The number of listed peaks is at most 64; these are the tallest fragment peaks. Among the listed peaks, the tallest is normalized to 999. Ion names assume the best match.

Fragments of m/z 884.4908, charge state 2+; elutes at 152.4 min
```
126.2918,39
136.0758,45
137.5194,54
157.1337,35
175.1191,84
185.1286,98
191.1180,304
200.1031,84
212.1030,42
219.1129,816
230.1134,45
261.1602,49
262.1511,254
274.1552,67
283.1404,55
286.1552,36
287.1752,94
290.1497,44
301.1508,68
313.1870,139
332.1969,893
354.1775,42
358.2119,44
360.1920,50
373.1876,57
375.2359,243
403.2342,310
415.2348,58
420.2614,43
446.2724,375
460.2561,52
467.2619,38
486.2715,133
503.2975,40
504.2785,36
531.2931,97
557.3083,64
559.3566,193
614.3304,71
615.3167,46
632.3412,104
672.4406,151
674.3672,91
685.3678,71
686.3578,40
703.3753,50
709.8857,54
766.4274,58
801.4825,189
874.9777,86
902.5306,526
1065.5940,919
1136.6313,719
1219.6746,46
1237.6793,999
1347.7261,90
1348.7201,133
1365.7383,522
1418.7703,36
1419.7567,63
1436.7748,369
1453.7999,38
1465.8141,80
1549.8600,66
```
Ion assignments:
136.0758 immonium Y
157.1337 int(LA-CO)
175.1191 y1
185.1286 int(LA)
191.1180 a2
200.1031 int(AQ)
212.1030 int(QT-H2O)
219.1129 b2
230.1134 int(QT)
261.1602 int(FL)
262.1511 y2
283.1404 int(AQT-H2O)
301.1508 int(AQT)
313.1870 int(LAQ)
332.1969 b3
358.2119 y3-NH3
375.2359 y3
403.2342 b4
446.2724 y4
460.2561 int(FLAQ)
503.2975 a5
531.2931 b5
559.3566 y5
614.3304 b6-H2O
615.3167 b6-NH3
632.3412 b6
672.4406 y6
674.3672 y12-H2O++
685.3678 b7-H2O
686.3578 b7-NH3
703.3753 b7
709.8857 y13-H2O++
766.4274 y14-H2O++
801.4825 y7
902.5306 y8
1065.5940 y9
1136.6313 y10
1219.6746 y11-H2O
1237.6793 y11
1347.7261 y12-H2O
1348.7201 y12-NH3
1365.7383 y12
1418.7703 y13-H2O
1419.7567 y13-NH3
1436.7748 y13
1549.8600 y14
Likeliest peptide: AFLAQTAYTELLALSR (prob. 99%)
Mods: none; Chemical formula: C81H130N20O24; Precursor error: +5.9 ppm; Intensity explained: 90%; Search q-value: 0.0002; Organism: Drosophila melanogaster

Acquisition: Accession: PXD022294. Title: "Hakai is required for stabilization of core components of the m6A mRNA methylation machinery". The origin of the sample is Drosophila melanogaster. Sample details: strain: S2R+; material: cells; silac mix: Hakai knockdown (heavy) vs lacZ control knockdown (light), forward. Proteins were subjected to digestion with trypsin. The instrument in this experiment was Q Exactive Plus; ions were fragmented by HCD.